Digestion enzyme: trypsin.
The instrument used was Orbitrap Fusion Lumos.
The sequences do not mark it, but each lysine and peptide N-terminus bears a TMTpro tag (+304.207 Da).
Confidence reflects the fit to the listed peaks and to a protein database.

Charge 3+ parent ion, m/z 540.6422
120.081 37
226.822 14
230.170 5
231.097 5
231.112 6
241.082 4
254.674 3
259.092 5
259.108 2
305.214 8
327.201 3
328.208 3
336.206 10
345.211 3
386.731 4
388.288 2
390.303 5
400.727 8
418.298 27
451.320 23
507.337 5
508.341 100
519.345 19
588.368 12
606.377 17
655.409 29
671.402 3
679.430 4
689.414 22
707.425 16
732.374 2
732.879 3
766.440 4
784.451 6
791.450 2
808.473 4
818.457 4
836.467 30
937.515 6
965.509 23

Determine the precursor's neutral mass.
1618.905 Da, from (m/z − 1.00728) × 3.

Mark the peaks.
{"imm. F": 120.081, "int. TE": 231.097, "int. EE-H2O": 241.082, "y2^2+": 254.674, "int. EE": 259.092, "tag ion": 305.214, "y3^2+": 328.208, "a1": 390.303, "b1": 418.298, "y1": 451.320, "y2": 508.341, "b2": 519.345, "b3-H2O": 588.368, "b3": 606.377, "y3": 655.409, "a4": 679.430, "b4-H2O": 689.414, "b4": 707.425, "y4-H2O": 766.440, "y4": 784.451, "a5": 808.473, "b5-H2O": 818.457, "b5": 836.467, "a6": 937.515, "b6": 965.509}

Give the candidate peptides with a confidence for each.
LTSTEEFGK
Estimated confidence: almost certain, 99%